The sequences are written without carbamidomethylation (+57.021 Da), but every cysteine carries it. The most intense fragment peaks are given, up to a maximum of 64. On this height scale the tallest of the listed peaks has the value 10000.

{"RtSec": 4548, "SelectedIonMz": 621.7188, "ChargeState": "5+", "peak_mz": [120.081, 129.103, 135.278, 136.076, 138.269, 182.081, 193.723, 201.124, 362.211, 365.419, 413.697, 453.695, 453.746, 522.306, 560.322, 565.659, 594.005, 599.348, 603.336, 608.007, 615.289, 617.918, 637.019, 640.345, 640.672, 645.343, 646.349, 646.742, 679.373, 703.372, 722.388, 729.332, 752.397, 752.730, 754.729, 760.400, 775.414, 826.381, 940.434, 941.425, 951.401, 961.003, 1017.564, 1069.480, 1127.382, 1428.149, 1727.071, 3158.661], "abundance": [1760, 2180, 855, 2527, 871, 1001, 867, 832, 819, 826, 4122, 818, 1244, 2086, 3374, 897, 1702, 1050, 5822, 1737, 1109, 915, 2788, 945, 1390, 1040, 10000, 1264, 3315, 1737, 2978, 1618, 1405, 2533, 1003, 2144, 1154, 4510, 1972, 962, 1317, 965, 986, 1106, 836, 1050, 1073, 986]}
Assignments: {"y1 +Y": 182.081, "y4 +YRN": 615.289, "y5 +N": 729.332, "y6 +P": 826.381, "y6++": 413.697, "y7 +N": 940.434, "y8 +E": 1069.480, "b14+++": 522.306, "b15+++ +N": 560.322, "b16+++ +E": 603.336, "b17+++ +E": 646.349, "b18+++ +V": 679.373, "b19+++ +E": 722.388, "b20+++ +N": 760.400, "immonium Y": 136.076}
Interpretation: DVRSNRVRALLGLNNEEVENPNYRNY
Match confidence: 0.90
Modified residues: none; Mass error: +0.9 ppm; Cleavages seen: 10 of 25; Source protein: Striatin-3 (LOC113497250, A0A7E5VW16); Protein positions: 166-191; Measured neutral mass: 3103.558 Da; Stretches of unproven order: D1-N14, Y23-N25

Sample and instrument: Sampled organism(s): Trichoplusia ni. Sample conditions: strain: High Five cells; material: purified recombinant human UBR4/KCMF1/CALM1 complex with copurified insect proteins; extract: HisTrap affinity and size-exclusion purification. The sample was digested using Asp-N. Mass spectrometer: Orbitrap Exploris 480. Fragmentation method: HCD.